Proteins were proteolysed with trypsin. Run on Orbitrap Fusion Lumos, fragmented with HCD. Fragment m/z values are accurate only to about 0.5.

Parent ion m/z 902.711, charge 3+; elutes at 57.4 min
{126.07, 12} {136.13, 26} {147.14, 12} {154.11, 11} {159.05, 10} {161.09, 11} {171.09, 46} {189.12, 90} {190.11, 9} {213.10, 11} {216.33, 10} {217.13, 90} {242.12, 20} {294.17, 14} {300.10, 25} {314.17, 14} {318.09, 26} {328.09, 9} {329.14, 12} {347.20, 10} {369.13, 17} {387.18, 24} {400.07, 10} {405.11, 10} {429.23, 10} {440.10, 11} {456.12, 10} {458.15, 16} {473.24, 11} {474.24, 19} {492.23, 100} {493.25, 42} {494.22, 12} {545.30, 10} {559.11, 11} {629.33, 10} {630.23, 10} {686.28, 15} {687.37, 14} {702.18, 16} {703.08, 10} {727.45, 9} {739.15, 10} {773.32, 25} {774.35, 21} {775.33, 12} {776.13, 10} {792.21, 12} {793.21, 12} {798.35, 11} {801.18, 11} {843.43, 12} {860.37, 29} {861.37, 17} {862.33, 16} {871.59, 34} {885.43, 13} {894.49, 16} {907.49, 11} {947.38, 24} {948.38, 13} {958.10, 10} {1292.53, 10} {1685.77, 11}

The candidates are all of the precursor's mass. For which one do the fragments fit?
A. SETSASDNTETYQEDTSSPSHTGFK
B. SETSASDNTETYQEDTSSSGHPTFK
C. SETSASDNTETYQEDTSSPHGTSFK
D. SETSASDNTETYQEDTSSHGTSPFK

Option B.

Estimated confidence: 0.99
Assignments: 136.13 = Imm-Y | 147.14 = y1 | 189.12 = a2 | 217.13 = b2 | 294.17 = y2 | 300.10 = b3-H2O | 318.09 = b3 | 387.18 = y7++ or b4-H2O | 405.11 = b4 | 458.15 = b5-H2O | 492.23 = y4 | 493.25 = y4 isotope | 629.33 = y5 | 686.28 = y6 | 773.32 = y7 | 792.21 = b8 | 860.37 = y8 | 861.37 = y8 isotope | 871.59 = b16-H2O++ | 907.49 = y16++ | 947.38 = y9 | 948.38 = y9 isotope | 958.10 = y17++ | 1292.53 = y12